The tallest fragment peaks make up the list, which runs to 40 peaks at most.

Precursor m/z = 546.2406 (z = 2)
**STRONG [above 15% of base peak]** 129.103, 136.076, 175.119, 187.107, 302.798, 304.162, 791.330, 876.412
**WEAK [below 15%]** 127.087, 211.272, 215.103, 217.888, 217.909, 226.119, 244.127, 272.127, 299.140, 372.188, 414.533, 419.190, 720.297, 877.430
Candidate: GDKAWDDER
Estimated confidence: 99%
Chemical formula: C45H66N14O18
Theoretical neutral mass: 1090.4680 Da
Mass error: -1.2 ppm
Bonds covered: 5 of 8
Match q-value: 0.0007
Neutral mass: 1090.467 Da
Specificity: one end was not made by the enzyme
Residues the ladder does not order: G1-K3, W5-D6
Fragment assignments:
304.16	y(2)
175.12	y(1)
791.33	y(6)
720.30	y(5)
419.19	y(3)
372.19	b(4)

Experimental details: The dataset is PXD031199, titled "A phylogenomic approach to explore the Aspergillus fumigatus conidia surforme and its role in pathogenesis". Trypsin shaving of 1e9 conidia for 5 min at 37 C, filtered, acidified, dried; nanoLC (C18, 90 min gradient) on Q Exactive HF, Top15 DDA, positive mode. Experimental condition: material: conidial surface peptides (trypsin shaving); medium: potato dextrose agar. The protease here was trypsin. Acquisition instrument: Q Exactive HF.